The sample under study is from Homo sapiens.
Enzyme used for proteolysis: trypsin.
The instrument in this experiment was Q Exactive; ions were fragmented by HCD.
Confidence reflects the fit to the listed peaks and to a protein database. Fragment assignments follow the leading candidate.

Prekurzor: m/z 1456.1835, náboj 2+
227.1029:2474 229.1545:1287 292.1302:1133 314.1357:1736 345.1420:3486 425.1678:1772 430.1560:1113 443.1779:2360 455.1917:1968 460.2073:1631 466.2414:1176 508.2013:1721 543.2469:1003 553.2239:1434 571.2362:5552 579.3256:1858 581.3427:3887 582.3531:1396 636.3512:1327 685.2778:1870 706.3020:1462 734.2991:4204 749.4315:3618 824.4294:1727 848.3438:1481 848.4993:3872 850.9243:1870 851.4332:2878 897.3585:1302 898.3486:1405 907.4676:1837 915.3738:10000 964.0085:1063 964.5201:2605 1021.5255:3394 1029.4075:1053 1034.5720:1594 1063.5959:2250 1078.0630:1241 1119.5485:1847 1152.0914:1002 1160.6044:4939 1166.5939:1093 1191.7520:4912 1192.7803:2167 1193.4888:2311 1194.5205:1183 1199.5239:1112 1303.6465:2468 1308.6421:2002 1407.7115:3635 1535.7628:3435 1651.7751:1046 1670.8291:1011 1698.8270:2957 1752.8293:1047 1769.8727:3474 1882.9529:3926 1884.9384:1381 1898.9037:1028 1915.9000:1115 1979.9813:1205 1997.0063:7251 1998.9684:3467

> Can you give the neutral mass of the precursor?
With 1.00728 as the proton mass, (m/z − 1.00728) × 2 = 2910.352 Da.

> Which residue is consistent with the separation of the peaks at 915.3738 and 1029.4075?
For a gap of 114.0337, the match is asparagine (N), with residue mass 114.0429.

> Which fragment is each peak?
y2 at 345.1420, y7 at 915.3738, y8 at 1029.4075, b4 at 466.2414, b5 at 579.3256, b6 at 636.3512, b7 at 749.4315, b8 at 848.4993, b10 at 1034.5720, b12 at 1308.6421, b13 at 1407.7115, b14 at 1535.7628, b15 at 1698.8270, b16 at 1769.8727, b17 at 1882.9529, b18 at 1997.0063, y3-H2O at 455.1917, y7-H2O at 897.3585, y7-NH3 at 898.3486, b16-NH3 at 1752.8293, b18-NH3 at 1979.9813, a15 at 1670.8291, int. PES at 314.1357, int. PESE at 443.1779, int. SEQY at 508.2013, int. PESEQ at 571.2362, int. PESEQY at 734.2991

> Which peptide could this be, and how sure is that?
1. VTQHLGIVGEC(+57.02)NVQYALNPESEQYY [0.99]

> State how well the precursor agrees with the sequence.
Compared with the calculated m/z (1456.1820), the error amounts to +1.0 ppm.

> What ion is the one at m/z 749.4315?
At m/z 749.4315 the ion is b7, which denotes the first 7 residues (VTQHLGI), charge 1+.

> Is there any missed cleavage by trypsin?
None were missed.